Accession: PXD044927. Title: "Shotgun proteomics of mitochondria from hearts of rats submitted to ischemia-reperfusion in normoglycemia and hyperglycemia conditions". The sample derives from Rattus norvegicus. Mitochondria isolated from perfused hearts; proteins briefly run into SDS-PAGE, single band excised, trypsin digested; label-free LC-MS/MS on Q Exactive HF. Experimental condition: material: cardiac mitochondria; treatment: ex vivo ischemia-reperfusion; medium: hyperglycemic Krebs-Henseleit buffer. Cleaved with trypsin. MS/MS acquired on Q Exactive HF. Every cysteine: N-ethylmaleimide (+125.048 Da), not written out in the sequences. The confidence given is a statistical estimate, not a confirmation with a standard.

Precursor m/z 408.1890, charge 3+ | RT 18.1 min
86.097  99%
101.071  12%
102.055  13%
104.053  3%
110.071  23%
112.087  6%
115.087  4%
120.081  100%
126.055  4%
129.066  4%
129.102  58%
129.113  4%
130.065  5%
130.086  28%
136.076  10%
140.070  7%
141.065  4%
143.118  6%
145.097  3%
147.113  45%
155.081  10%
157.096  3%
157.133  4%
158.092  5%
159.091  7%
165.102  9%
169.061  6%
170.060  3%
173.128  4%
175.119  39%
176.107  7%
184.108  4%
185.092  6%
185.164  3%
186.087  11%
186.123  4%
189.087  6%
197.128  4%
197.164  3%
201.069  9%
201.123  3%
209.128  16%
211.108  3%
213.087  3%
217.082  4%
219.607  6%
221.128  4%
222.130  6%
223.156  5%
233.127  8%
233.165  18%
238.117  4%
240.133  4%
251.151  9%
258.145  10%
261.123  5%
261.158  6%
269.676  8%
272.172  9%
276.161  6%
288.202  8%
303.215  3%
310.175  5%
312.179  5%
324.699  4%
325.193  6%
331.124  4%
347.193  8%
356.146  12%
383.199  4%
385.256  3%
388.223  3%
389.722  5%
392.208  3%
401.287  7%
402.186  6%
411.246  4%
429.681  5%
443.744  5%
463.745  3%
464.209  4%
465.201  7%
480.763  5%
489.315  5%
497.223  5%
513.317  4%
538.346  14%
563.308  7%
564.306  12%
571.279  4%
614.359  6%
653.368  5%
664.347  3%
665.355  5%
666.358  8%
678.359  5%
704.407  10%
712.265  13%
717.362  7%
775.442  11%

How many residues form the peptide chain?
The peptide is 9 residues long.

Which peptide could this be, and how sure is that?
1) QTCRDFAEK (confident, 98%)

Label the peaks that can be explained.
101.071 a_1, 102.055 immonium E, 112.087 immonium R-17, 120.081 immonium F, 129.102 y_1-18, 129.113 immonium R, 130.086 y_1-17, 147.113 y_1, 213.087 b_2-17, 258.145 y_2-18, 347.193 y_3, 356.146 b_5-18^2, 383.199 y_6^2, 402.186 precursor-18^3, 429.681 b_6-18^2, 465.201 b_7-18^2, 497.223 y_7^2, 712.265 b_5-17